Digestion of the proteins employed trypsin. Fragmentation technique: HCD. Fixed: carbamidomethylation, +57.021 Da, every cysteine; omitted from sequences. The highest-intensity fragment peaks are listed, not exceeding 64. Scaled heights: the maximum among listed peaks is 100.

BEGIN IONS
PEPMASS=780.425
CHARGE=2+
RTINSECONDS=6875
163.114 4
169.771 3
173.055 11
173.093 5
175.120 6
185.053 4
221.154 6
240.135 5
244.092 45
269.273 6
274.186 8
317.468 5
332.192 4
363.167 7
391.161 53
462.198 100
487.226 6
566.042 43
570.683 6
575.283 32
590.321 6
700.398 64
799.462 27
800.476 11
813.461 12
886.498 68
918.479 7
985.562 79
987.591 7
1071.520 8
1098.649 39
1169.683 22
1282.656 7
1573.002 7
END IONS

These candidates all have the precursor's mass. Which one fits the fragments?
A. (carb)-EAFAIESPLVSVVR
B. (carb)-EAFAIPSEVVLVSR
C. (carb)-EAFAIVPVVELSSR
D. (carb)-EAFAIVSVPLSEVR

The answer is D.

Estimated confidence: 0.99
Ion assignments: y1 (175.120), y2 (274.186), y6 (700.398), y7 (799.462), y8 (886.498), y9 (985.562), y10 (1098.649), y11 (1169.683), b1 (173.055), b2 (244.092), b3 (391.161), b4 (462.198), b5 (575.283), a3 (363.167)